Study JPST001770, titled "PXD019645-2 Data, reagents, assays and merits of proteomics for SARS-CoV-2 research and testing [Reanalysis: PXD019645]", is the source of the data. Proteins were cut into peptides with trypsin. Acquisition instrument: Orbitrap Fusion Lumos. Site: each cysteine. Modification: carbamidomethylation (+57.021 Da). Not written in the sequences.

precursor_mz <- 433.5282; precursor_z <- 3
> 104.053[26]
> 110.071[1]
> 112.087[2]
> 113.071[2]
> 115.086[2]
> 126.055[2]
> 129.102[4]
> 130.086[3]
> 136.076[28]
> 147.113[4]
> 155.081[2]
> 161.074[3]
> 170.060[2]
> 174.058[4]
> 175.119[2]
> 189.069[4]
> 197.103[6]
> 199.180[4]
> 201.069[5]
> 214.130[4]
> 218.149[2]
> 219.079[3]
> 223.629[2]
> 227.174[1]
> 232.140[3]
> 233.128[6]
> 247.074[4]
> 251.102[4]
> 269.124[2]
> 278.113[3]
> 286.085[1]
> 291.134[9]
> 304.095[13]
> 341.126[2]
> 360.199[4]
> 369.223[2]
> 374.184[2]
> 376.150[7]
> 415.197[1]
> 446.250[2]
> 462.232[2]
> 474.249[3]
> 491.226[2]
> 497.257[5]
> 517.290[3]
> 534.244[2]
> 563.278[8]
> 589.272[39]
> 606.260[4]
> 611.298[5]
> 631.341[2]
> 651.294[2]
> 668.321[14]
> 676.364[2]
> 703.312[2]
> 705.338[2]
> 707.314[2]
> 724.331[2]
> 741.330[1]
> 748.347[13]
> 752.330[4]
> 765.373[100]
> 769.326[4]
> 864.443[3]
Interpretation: MDGMVPGNHQGR
Reliability: 0.99
Mods: none
Calculated monoisotopic mass: 1297.5656 Da
Precursor error: -2.2 ppm
Share of listed intensity explained: 54%
Backbone bonds with an ion: 10 of 11
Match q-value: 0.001
Neutral mass: 1297.563 Da
Peaks accounted for: imm. M 104.05; imm. H 110.07; imm. R-NH3 112.09; internal PG 155.08; internal GM-CO 161.07; y(1) 175.12; internal GM 189.07; y(2)-H2O 214.13; a(2) 219.08; y(2) 232.14; b(2) 247.07; internal PGN 269.12; b(3)-H2O 286.09; b(3) 304.10; y(3) 360.20; y(4) 497.26; internal PGNHQ 534.24; y(5) 611.30; y(6)-NH3 651.29; y(6) 668.32; y(7)-NH3 748.35; y(7) 765.37; y(8) 864.44